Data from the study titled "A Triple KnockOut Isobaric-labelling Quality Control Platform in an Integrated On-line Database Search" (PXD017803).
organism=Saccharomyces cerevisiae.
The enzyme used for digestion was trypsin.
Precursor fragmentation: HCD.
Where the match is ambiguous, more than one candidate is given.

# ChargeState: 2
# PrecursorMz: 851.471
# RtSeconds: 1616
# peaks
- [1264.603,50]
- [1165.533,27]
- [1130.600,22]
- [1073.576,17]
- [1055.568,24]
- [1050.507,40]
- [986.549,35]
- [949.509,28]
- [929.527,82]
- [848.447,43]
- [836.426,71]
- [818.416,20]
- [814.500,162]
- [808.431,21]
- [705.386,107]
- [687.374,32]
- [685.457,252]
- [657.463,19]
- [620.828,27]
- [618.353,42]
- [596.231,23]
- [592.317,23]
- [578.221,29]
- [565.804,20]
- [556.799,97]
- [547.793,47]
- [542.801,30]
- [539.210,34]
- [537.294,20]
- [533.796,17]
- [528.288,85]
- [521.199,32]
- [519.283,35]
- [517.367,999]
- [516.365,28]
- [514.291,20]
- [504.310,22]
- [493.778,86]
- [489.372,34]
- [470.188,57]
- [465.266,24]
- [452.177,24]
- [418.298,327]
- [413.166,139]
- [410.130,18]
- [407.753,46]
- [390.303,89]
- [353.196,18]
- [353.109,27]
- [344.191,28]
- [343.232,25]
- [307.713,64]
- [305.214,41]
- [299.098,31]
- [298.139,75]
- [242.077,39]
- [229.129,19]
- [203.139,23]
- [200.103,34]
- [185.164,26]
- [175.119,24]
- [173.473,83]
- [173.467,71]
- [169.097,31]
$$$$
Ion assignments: int PA (169.10); int AGA (200.10); y2 (203.14); int PAE (298.14); tag ion (305.21); a1 (390.30); int PAED (413.17); b1 (418.30); int PAEDG (470.19); a2 (489.37); b2 (517.37); a4 (657.46); b4 (685.46); b5 (814.50); b6 (929.53); b7 (986.55); b8-H2O (1055.57); b8 (1073.58); b9 (1130.60)
Match: [iTRAQ8plex]-IVPAEDGSGAGAAVIA
Confidence: confident, 99%
Other contenders: -
Modifications: an iTRAQ 8-plex tag on the N-terminus
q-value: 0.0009
Peptide ends: one end was not made by the enzyme
Order taken from the database: P3-A4, A10-V14, I15-A16